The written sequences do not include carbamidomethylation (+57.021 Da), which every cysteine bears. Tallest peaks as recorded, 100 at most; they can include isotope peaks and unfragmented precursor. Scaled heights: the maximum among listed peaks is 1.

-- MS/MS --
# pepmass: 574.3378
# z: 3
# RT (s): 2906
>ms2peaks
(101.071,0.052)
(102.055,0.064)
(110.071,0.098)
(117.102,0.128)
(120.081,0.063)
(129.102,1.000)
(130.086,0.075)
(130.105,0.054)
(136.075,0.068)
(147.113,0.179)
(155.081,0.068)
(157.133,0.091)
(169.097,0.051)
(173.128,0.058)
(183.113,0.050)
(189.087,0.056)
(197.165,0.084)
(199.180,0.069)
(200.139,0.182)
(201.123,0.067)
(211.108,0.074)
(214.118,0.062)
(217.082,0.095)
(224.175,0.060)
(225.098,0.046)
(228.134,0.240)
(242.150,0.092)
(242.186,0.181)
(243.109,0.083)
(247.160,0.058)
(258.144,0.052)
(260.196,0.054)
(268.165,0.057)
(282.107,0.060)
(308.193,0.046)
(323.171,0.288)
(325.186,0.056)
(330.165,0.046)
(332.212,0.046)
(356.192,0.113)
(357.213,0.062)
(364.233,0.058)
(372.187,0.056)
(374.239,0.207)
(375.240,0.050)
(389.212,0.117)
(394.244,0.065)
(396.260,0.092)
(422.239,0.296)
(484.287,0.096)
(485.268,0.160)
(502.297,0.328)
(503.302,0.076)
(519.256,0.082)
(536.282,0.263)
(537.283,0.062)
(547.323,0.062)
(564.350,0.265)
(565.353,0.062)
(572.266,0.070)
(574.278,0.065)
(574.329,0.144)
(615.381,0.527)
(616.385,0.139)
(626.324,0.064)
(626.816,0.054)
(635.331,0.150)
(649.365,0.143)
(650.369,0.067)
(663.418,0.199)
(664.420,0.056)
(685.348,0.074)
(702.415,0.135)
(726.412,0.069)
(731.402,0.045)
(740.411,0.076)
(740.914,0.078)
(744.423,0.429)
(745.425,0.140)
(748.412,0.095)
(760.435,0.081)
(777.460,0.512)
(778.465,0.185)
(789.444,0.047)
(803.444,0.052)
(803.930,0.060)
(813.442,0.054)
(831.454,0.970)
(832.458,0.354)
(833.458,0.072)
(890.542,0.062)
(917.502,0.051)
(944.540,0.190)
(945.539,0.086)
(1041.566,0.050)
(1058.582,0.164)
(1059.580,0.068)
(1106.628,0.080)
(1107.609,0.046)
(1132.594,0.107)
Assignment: KLPGPAVNLSEIQNIK
Conf.: secure, 99%
Alternative assignments: none close
Modifications: none; Molecular formula: C77H133N21O23; Precursor mass error: +1.9 ppm; Share of listed intensity explained: 76%; Backbone bonds with an ion: 13 of 15; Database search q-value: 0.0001; Organism: Homo sapiens; Observed mass: 1719.992 Da
Marked peaks: 147.113 [y1], 260.196 [y2], 374.239 [y3], 502.297 [y4], 615.381 [y5], 308.193 [y5^2], 744.423 [y6], 831.454 [y7], 944.540 [y8], 1058.582 [y9], 740.411 [y14^2], 242.186 [b2], 396.260 [b4], 247.160 [b5^2], 564.350 [b6], 663.418 [b7], 332.212 [b7^2], 777.460 [b8], 890.542 [b9], 1106.628 [b11], 731.402 [b14^2], 129.102 [y1-H2O], 130.086 [y1-NH3], 357.213 [y3-NH3], 484.287 [y4-H2O], 485.268 [y4-NH3], 726.412 [y6-H2O], 813.442 [y7-H2O], 224.175 [b2-H2O], 547.323 [b6-NH3], 760.435 [b8-NH3], 155.081 [int(PG)], 169.097 [int(PA)], 173.128 [int(LS-CO)], 183.113 [int(LS-H2O)], 189.087 [int(SE-CO)], 201.123 [int(LS)], 214.118 [int(VN)], 217.082 [int(SE)], 242.150 [int(IQ)], 243.109 [int(QN)], 268.165 [int(LPG)], 323.171 [int(PGPA)], 325.186 [int(GPAV)], 330.165 [int(LSE)], 356.192 [int(IQN)], 422.239 [int(PGPAV)], 536.282 [int(PGPAVN)], 101.071 [Q immonium], 102.055 [E immonium], 130.105 [y1-H2O 13C], 375.240 [y3 13C], 503.302 [y4 13C], 537.283 [int(PGPAVN) 13C], 565.353 [b6 13C], 616.385 [y5 13C], 664.420 [b7 13C], 740.914 [y14^2 13C], 745.425 [y6 13C], 778.465 [b8 13C], 832.458 [y7 13C], 833.458 [y7 13C2], 945.539 [y8 13C], 1059.580 [y9 13C]
Probably co-isolated: VQLLHSQNTSLINQK (3+), giving 228.134 [b2], 389.212 [y3], 702.415 [y6], 917.502 [y8], 1132.594 [y10]

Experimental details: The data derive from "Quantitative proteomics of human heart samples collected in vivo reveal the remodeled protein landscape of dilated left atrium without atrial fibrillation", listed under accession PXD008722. Sample: Homo sapiens. Deep label-free proteomics of cardiac biopsies taken during mitral valve surgery from patients with mitral valve regurgitation and dilated left atrium but no atrial fibrillation, comparing right atrium, left atrium and left ventricle. These runs cover only right atrial biopsies from three individuals, each pre-fractionated into 12 high-pH fractions. The sample: material: right atrium biopsy; clinical group: mitral valve regurgitation; fraction: 4. The digestion used trypsin. Fragmentation: HCD; instrument: Q Exactive.